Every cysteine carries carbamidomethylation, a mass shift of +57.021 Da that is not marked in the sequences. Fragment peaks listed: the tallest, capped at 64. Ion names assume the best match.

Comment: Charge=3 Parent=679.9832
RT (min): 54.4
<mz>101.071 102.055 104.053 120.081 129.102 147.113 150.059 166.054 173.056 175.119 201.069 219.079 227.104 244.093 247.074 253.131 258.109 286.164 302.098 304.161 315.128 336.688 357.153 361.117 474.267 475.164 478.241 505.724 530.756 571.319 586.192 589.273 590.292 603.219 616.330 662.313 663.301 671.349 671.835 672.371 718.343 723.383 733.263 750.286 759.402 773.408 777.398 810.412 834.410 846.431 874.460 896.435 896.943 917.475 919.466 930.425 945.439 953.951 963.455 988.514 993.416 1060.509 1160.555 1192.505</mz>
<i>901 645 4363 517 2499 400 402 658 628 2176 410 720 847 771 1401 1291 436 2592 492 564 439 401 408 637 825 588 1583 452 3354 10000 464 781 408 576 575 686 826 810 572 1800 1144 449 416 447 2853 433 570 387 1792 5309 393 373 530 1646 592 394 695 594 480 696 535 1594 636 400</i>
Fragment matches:
mz,ion
571.319,y5
846.431,y8
104.053,imm. M
759.402,y7
286.164,y5^2+
175.119,y1
672.371,y6
917.475,y9
247.074,b2
101.071,imm. Q
474.267,y4
244.093,internal DQ
219.079,a2
945.439,y17-NH3^2+
102.055,imm. E
361.117,b3
1160.555,y11
953.951,y17^2+
475.164,b4
603.219,b5
304.161,y2
993.416,b8
896.943,y16^2+ iso1
120.081,imm. F
586.192,b5-NH3
750.286,b6
315.128,internal DQA
733.263,b6-NH3
357.153,internal NNQ
336.688,y6^2+
1192.505,b10
896.435,y16^2+
Likeliest peptide: MDNNQFKDQASSTPGIER [0.99]
Modified residues: none
Chemical formula: C83H132N26O32S
Calculated mass: 2036.9222 Da
Observed mass: 2036.928 Da
Residues whose order the peaks leave open: G15-I16

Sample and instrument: Enzyme: trypsin. Fragmentation was carried out by HCD, with Orbitrap Exploris 480 as the instrument.